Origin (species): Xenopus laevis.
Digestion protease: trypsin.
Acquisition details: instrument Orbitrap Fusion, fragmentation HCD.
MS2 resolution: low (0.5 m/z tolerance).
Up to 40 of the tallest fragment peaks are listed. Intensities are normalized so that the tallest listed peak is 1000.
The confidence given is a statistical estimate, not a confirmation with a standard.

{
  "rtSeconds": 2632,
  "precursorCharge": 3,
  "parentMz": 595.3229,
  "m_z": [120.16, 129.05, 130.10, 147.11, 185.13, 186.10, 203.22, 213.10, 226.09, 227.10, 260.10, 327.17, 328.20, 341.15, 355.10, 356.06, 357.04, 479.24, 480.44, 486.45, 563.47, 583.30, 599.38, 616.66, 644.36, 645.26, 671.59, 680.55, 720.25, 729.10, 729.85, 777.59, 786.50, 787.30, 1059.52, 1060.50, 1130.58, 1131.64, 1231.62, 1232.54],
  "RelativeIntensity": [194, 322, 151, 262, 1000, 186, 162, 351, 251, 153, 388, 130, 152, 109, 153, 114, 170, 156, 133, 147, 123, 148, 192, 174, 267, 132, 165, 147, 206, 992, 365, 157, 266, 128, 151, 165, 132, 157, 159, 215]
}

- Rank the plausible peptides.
  - VIDPQTANSVDLRDIK - 99%

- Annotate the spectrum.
  147.11 -> y1; 260.10 -> y2; 644.36 -> y5; 1059.52 -> y9; 1130.58 -> y10; 1231.62 -> y11; 616.66 -> y11++; 680.55 -> y12++; 729.10 -> y13++; 486.45 -> y13+++; 786.50 -> y14++; 213.10 -> b2; 328.20 -> b3; 129.05 -> y1-H2O; 777.59 -> y14-H2O++; 185.13 -> a2; 645.26 -> y5 13C

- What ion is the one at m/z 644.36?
  For m/z 644.36, the assignment is y5: the last 5 residues (LRDIK), charge 1+.

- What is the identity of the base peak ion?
  The ion a2 accounts for m/z 185.13: the first 2 residues (VI), charge 1+, minus CO.

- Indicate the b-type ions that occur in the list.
  b2 and b3.

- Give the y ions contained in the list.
  y1, y2, y5, y9, y10, y11, y12, y13 and y14.